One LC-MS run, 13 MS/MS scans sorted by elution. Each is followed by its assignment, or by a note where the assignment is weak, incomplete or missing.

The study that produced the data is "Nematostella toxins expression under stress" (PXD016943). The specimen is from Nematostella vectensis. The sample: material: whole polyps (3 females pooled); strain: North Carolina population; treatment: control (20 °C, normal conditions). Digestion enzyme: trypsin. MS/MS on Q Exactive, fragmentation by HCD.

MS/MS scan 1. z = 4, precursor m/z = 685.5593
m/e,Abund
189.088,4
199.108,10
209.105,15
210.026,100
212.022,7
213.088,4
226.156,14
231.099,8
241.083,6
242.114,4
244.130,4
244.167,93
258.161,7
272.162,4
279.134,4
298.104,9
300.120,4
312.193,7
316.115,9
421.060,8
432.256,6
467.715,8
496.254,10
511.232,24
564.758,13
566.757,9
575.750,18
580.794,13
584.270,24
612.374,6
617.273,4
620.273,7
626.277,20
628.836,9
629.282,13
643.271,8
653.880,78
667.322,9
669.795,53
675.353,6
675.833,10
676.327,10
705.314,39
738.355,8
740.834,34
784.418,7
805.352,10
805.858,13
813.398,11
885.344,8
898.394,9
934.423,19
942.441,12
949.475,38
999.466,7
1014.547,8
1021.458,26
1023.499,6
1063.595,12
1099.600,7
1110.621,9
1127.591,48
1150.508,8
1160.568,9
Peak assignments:
432.256	y3 +KER
675.353	y5 +NE
934.423	y8 +GSD
467.715	y8^2
1021.458	y9 +S
511.232	y9^2
1150.508	y10 +E
575.750	y10^2
626.277	y11^2 +T
669.795	y12^2 +S
705.314	y13^2 +A
740.834	y14^2 +A
805.352	y15^2 +E
898.394	y17^2 +GE
199.108	b2 +TP
312.193	b3 +L
813.398	b7
942.441	b8 +E
999.466	b9 +G
564.758	b10^2 +E
629.282	b11^2 +E
566.757	y10-18^2
617.273	y11-18^2
667.322	b6-17
620.273	b11-18^2
298.104	int(EEG-18)
316.115	int(EEG)
805.858	y15^2 13C
Candidate peptides:
1) TPLKDEEEGEEAASTESGSDNEKER with an M+2 precursor (confident)
Modifications: none
Chemical formula: C108H173N31O52
Observed mass: 2738.208 Da (M+2 peak)

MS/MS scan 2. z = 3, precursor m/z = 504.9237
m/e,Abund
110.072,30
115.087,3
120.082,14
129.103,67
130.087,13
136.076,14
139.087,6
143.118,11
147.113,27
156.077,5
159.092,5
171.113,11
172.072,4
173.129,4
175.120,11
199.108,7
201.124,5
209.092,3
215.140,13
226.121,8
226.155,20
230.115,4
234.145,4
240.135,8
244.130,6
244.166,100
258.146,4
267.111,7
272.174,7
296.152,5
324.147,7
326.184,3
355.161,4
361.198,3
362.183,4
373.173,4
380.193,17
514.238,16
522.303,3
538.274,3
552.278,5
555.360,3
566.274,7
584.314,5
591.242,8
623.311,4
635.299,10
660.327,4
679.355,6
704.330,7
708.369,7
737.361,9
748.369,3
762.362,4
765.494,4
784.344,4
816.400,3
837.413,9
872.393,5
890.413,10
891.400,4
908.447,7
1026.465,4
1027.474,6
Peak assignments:
147.113	y1 +K
244.166	y2 +P
380.193	b3 +LEH
566.274	b4 +W
679.355	b5 +L
1026.465	b8 +SME
635.299	b10^2 +KD
129.103	y1-18
130.087	y1-17
226.155	y2-18
816.400	y7-18
362.183	b3-18
748.369	b6-18
215.140	a2
538.274	a4
355.161	int(EKD-18)
373.173	int(EKD)
110.072	imm. H
159.092	imm. W
Candidate peptides:
1) LEHWLSMEKDPK (confident)
Modifications: none
Chemical formula: C68H105N17O20S
Error: +3.3 ppm
Observed mass: 1511.749 Da
Peptide ends: one end was not made by the enzyme

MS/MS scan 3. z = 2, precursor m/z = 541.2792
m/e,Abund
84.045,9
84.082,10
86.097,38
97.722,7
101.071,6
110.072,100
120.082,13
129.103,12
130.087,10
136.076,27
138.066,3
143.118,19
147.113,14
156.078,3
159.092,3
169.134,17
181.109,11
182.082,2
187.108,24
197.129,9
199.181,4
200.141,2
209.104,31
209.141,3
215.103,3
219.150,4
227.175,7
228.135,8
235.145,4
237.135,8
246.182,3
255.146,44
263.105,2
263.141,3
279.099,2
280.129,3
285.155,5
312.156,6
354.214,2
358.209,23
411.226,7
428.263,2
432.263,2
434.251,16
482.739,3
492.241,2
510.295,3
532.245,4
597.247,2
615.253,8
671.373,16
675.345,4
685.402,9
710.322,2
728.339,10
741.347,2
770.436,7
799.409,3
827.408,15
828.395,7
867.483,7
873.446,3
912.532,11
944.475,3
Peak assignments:
255.146	y2 +HV
354.214	y3 +V
873.446	y8
944.475	y9 +A
209.104	b2 +HA
615.253	b6
728.339	b7 +I
827.408	b8 +V
482.739	b9^2 +H
237.135	y2-18
597.247	b6-18
710.322	b7-18
181.109	a2
799.409	a8
263.105	int(FD)
86.097	imm. L/I
110.072	imm. H
120.082	imm. F
Candidate peptides:
1) HAGSFDIVHV (confident)
Modifications: none
Chemical formula: C49H72N14O14
Error: +7.9 ppm
Observed mass: 1080.544 Da
Peptide ends: one end was not made by the enzyme

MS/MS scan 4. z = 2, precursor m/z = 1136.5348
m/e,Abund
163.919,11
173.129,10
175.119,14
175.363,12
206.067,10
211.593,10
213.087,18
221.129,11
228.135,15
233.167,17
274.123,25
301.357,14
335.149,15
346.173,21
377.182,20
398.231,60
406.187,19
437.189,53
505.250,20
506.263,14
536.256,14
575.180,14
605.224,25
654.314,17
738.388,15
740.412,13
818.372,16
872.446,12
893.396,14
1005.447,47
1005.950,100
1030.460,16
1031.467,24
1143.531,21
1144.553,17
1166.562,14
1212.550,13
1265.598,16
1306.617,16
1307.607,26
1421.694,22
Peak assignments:
175.119	y1 +R
335.149	y2 +C(cam)
406.187	y3 +A
505.250	y4 +V
893.396	y7 +C(cam)EV
1030.460	y8 +H
1143.531	y9 +L
1306.617	y10 +Y
1005.447	y16^2
233.167	a2
605.224	int(PDYND)
1005.950	y16^2 13C
1031.467	y8 13C
Candidate peptides:
1) FLPDYNDVYLHC(cam)EVVAC(cam)R with an M+2 precursor (confident)
Modifications: carbamidomethylation on C12 and carbamidomethylation on C17
Chemical formula: C101H148N26O30S2
Observed mass: 2271.055 Da (M+2 peak)

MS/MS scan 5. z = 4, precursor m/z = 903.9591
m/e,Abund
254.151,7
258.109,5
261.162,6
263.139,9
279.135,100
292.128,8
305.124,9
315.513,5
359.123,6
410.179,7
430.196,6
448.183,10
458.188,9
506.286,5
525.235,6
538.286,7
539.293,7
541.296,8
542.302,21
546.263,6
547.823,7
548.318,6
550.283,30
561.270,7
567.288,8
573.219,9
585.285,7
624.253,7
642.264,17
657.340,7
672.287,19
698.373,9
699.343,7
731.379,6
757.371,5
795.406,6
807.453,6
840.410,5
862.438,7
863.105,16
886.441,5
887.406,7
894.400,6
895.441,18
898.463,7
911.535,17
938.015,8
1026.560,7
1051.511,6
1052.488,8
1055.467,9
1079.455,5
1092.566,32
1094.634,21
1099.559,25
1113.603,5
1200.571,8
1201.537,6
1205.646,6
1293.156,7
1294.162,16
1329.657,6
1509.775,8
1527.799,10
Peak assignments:
1094.634	y10
547.823	y10^2
1293.156	y22^2
862.438	y22^3
359.123	b4
458.188	b5 +V
573.219	b6 +D
672.287	b7 +V
898.463	b9 +II
430.196	a5
Candidate peptides:
1) GGEDVDVIIEPQDNQEFLVEYQPVNTGKHTIK with an M+1 precursor (possible)
Observed mass: 3611.807 Da (M+1 peak)

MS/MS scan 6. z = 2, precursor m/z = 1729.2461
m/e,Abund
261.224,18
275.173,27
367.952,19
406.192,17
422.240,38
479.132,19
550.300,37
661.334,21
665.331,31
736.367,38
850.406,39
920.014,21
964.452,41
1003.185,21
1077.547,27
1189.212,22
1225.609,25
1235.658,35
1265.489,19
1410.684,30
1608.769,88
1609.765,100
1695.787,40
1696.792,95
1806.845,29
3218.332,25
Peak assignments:
275.173	y2 +QK
422.240	y3 +F
550.300	y4 +Q
665.331	y5 +D
736.367	y6 +A
850.406	y7 +N
964.452	y8 +N
1077.547	y9 +L
1410.684	y12 +GEF
1608.769	y14 +PT
1695.787	y15 +S
1806.845	y16-17
1609.765	y14 13C
1696.792	y15 13C
Candidate peptides:
1) GLC(cam)GDM(ox)NGEQYDEFQSPTGEFLNNADQFQK with an M+2 precursor (likely)
2) GLC(cam)GDM(ox)N(deam)GEQYDEFQSPTGEFLNNADQFQK with an M+1 precursor (unlikely)
A deamidated peptide is hard to tell from a heavier isotope of the unmodified one.
Observed mass: 3456.478 Da (M+2 peak)

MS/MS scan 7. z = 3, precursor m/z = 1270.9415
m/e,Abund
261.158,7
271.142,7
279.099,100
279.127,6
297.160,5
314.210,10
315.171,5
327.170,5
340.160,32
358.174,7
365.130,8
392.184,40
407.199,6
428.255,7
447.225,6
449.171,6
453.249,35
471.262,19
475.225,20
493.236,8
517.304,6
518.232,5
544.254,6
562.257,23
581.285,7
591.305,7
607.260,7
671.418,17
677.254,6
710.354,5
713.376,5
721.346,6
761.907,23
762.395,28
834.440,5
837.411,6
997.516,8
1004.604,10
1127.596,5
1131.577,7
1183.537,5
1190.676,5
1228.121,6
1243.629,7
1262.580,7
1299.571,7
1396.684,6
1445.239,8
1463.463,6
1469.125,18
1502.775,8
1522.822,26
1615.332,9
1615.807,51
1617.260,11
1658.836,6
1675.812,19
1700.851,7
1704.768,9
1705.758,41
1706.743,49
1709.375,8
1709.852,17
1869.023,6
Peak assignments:
261.158	y2 +NK
713.376	y12^2
1522.822	y13 +P
761.907	y13^2
1228.121	y21^2
1445.239	y25^2
1615.807	y28^2 +PED
1709.852	y30^2 +TS
279.099	b2 +DY
392.184	b3 +I
493.236	b4 +T
1700.851	y30-18^2
475.225	b4-18
562.257	b5-18
314.210	int(SLL)
Candidate peptides:
1) DYITSPEDGYDVSLLFDLEN(deam)PPPESEREQVINK with an M+1 precursor (probable)
Modifications: deamidation on N20
Chemical formula: C168H253N39O62
Observed mass: 3809.803 Da (M+1 peak)

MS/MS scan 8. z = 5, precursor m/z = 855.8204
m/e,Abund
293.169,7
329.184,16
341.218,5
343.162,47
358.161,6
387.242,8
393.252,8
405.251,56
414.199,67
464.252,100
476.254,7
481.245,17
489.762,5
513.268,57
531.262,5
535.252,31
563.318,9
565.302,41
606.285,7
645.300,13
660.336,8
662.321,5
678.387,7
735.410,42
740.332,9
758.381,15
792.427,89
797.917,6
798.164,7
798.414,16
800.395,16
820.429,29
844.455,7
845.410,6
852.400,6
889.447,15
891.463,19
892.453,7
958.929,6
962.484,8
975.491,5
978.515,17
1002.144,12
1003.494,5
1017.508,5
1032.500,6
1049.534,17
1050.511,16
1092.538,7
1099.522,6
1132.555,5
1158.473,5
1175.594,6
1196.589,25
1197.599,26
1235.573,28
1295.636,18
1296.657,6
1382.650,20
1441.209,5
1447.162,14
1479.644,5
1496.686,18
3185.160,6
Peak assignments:
393.252	y3 +FVK
565.302	y5 +GD
678.387	y6 +L
735.410	y7 +G
792.427	y8 +G
978.515	y9 +W
489.762	y9^2
1092.538	y10 +N
405.251	b3 +YKI
844.455	b7
1099.522	b27^3
481.245	y9-17^2
1175.594	y11-18
387.242	b3-18
1017.508	b16-18^2
343.162	int(QDV)
358.161	int(DIE)
Candidate peptides:
1) YKIPQDVQWNDIEYMKDHLDFTVDSTNWGGLGDFVK with an M+1 precursor (likely)
2) YKIPQDVQWN(deam)DIEYMKDHLDFTVDSTNWGGLGDFVK (unlikely)
A deamidated peptide is hard to tell from a heavier isotope of the unmodified one.
Observed mass: 4274.066 Da (M+1 peak)

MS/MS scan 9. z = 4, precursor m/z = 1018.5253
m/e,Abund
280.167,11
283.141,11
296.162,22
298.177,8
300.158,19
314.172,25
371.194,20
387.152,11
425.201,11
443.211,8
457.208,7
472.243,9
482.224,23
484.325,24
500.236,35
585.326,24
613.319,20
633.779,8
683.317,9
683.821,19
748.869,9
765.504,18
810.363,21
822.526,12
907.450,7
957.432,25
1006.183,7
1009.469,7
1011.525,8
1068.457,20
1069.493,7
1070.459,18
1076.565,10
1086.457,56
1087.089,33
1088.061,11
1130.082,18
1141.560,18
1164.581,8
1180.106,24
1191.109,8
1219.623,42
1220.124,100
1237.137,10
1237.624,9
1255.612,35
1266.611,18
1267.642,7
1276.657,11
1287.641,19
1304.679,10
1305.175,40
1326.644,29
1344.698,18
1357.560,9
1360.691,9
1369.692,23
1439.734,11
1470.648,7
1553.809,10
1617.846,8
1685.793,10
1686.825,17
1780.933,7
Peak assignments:
484.325	y4
765.504	y7 +PLA
822.526	y8 +G
1130.082	y20^2
1237.137	y22^2 +DV
1287.641	y23^2 +T
810.363	b7
957.432	b8 +F
1086.457	b9 +E
748.869	b13^2
1068.457	b9-18
633.779	b11-18^2
683.317	b12-18^2
683.821	b12-17^2
280.167	int(PTV-18)
283.141	int(PQG)
298.177	int(PTV)
Candidate peptides:
1) HPQGENFFEPTVLTDVSPDMLVC(cam)KEETFGPLAPLVR with an M+1 precursor (probable)
Modifications: carbamidomethylation on C23
Chemical formula: C183H281N45O56S2
Observed mass: 4070.072 Da (M+1 peak)

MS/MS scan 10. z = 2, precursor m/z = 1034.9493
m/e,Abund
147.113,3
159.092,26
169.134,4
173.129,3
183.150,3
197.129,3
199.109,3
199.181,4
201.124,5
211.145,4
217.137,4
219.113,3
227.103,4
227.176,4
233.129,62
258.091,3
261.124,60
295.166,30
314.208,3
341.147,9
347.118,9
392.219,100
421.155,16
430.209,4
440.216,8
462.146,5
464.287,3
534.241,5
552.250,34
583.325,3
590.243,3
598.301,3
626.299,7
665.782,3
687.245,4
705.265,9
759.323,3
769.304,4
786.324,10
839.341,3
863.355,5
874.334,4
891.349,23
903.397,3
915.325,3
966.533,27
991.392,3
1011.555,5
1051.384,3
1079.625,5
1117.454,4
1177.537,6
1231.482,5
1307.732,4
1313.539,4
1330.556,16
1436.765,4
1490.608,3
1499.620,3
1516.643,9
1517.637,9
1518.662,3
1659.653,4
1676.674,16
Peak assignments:
295.166	y2 +YL
392.219	y3 +P
552.250	y4 +C(cam)
1177.537	y9
430.209	b3 +KDW
590.243	b4 +C(cam)
705.265	b5 +D
891.349	b6 +W
1117.454	b8 +PE
1231.482	b9 +N
1330.556	b10 +V
665.782	b10^2
1516.643	b11 +W
1676.674	b12 +C(cam)
534.241	y4-18
227.103	b2-17
1313.539	b10-17
1499.620	b11-17
1659.653	b12-17
863.355	a6
233.129	int(PY-28)
258.091	int(C(cam)P)
261.124	int(PY)
341.147	int(PEN)
347.118	int(WC(cam))
421.155	int(C(cam)PY)
440.216	int(PENV)
462.146	int(DWC(cam))
626.299	int(PENVW)
786.324	int(PENVWC(cam))
159.092	imm. W
1517.637	b11 13C
Candidate peptides:
1) KDWC(cam)DWPENVWC(cam)PYL with an M+1 precursor (confident)
Modifications: carbamidomethylation on C4 and carbamidomethylation on C12
Chemical formula: C96H126N22O26S2
Observed mass: 2067.884 Da (M+1 peak)

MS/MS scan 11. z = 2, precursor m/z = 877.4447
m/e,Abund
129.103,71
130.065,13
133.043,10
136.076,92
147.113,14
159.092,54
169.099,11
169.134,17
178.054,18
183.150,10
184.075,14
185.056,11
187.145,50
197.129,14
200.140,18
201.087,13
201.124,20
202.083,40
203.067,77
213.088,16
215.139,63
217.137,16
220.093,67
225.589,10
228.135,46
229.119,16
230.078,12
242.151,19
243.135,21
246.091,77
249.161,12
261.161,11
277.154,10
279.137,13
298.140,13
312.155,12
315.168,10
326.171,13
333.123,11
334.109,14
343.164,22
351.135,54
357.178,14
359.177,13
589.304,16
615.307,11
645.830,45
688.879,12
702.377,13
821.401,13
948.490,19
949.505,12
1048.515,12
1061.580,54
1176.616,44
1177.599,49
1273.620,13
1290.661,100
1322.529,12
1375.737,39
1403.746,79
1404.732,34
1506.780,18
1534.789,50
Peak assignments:
220.093	y2 +NS
351.135	y3 +M
215.139	b2 +IT
948.490	b7
1061.580	b8 +L
1176.616	b9 +D
1290.661	b10 +N
645.830	b10^2
1403.746	b11 +I
702.377	b11^2
1534.789	b12 +M
202.083	y2-18
203.067	y2-17
333.123	y3-18
334.109	y3-17
197.129	b2-18
1273.620	b10-17
187.145	a2
1375.737	a11
1506.780	a12
200.140	int(NI-28)
201.124	int(LD-28)
228.135	int(NI)
229.119	int(LD)
230.078	int(DN)
246.091	int(MN)
249.161	int(YL-28)
277.154	int(YL)
343.164	int(LDN)
359.177	int(NIM)
136.076	imm. Y
159.092	imm. W
Candidate peptides:
1) ITYLRDWLDNIMNS (probable)
Modifications: none
Chemical formula: C78H120N20O24S
Error: +13.9 ppm
Observed mass: 1752.875 Da
Peptide ends: one end was not made by the enzyme

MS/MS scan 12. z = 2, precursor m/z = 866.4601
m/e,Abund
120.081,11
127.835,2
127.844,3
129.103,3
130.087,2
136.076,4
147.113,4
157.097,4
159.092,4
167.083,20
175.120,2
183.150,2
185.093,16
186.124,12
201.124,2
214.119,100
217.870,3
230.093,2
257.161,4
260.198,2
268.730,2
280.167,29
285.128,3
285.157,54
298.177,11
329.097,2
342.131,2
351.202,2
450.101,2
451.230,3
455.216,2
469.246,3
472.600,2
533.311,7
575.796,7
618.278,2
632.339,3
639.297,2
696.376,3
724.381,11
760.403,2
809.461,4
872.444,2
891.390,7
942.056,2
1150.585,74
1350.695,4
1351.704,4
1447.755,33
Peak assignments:
147.113	y1 +K
260.198	y2 +I
533.311	y4 +C(cam)L
696.376	y5 +Y
809.461	y6 +L
1150.585	y9 +PED
575.796	y9^2
632.339	y10^2 +L
1350.695	y11 +S
1447.755	y12 +P
724.381	y12^2
214.119	b2 +(carb)-GL
285.157	b3 +A
469.246	b5 +PS
129.103	y1-18
130.087	y1-17
451.230	b5-18
186.124	a2
257.161	a3
157.097	int(PS-28)
167.083	int(PS-18)
185.093	int(PS)
201.124	int(SL)
280.167	int(PSL-18)
298.177	int(PSL)
342.131	int(PED)
455.216	int(LPED)
618.278	int(PEDLY)
639.297	int(PSLPED)
136.076	imm. Y
1351.704	y11 13C
Candidate peptides:
1) (carb)-GLAPSLPEDLYC(cam)LIK (probable)
Modifications: carbamylation on the N-terminus and carbamidomethylation on C12
Chemical formula: C78H126N18O24S
Error: +8.3 ppm
Observed mass: 1730.906 Da

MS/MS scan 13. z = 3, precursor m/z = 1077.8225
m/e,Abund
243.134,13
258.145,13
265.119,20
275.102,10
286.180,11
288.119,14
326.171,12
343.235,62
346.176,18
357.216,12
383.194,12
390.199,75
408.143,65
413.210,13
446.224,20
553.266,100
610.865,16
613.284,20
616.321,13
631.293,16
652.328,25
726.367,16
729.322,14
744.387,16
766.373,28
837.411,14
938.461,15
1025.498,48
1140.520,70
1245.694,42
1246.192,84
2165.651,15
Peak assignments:
390.199	y3 +NEK
553.266	y4 +Y
652.328	y5 +V
766.373	y6 +N
837.411	y7 +A
938.461	y8 +T
1025.498	y9 +S
1140.520	y10 +D
631.293	b6
744.387	b7 +L
258.145	y2-18
326.171	b3-18
413.210	b4-18
613.284	b6-18
726.367	b7-18
288.119	int(SEA)
357.216	int(ALTA)
Candidate peptides:
1) ETISEALTAASDWLDEDGWDSTANVYNEK with an M+1 precursor (probable)
Modifications: none
Chemical formula: C139H204N34O55
Observed mass: 3230.446 Da (M+1 peak)